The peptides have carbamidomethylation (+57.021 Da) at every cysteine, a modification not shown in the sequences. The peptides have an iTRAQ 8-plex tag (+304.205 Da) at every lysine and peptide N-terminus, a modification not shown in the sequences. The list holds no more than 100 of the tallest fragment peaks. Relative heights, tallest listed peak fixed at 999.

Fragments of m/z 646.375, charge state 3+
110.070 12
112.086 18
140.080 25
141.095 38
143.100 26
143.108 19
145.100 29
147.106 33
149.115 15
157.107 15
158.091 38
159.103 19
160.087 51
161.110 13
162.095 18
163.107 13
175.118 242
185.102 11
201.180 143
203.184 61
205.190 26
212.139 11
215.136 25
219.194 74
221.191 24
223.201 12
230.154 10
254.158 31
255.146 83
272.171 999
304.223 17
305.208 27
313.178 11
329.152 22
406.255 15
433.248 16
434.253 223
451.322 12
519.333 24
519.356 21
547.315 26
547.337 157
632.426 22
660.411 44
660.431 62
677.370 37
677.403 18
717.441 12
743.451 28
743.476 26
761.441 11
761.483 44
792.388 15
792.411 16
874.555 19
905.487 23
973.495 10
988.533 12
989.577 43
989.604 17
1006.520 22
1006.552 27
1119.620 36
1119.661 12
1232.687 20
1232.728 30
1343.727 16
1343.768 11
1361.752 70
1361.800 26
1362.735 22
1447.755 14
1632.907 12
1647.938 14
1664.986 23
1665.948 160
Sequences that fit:
1. ELLTLDEKDPR 99%
Formula: C71[13C]14H145N21[15N]2O27; Theoretical neutral mass: 1936.1091 Da; Share of listed intensity explained: 60%; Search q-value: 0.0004; Precursor neutral mass: 1936.103 Da; Residues whose order the peaks leave open: E7-D9
Matched peaks: 272.171 y2; 175.118 y1; 434.253 b1; 1665.948 b9; 547.337 b2; 255.146 y2-NH3; 660.431 b3; 761.483 b4; 989.577 b6; 158.091 y1-NH3; 677.370 internal DEK; 743.451 b4-H2O; 632.426 a3; 874.555 b5; 112.086 imm R-NH3; 406.255 a1; 157.107 y1-H2O; 1647.938 b9-H2O

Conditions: Organism(s): Mus musculus. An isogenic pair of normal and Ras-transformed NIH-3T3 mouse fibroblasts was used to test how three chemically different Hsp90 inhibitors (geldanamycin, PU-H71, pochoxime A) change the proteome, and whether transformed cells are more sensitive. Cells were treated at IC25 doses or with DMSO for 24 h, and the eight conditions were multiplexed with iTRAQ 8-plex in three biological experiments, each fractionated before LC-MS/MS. Recorded for this sample: material: cultured fibroblast cells; time: 24 h treatment; medium: DMEM with 10% fetal bovine serum; mixed in run: normal NIH-3T3 and Ras-transformed NIH-3T3 cells treated with vehicle (DMSO), geldanamycin, PU-H71 or pochoxime A. enzyme=trypsin. Recorded on TripleTOF 5600.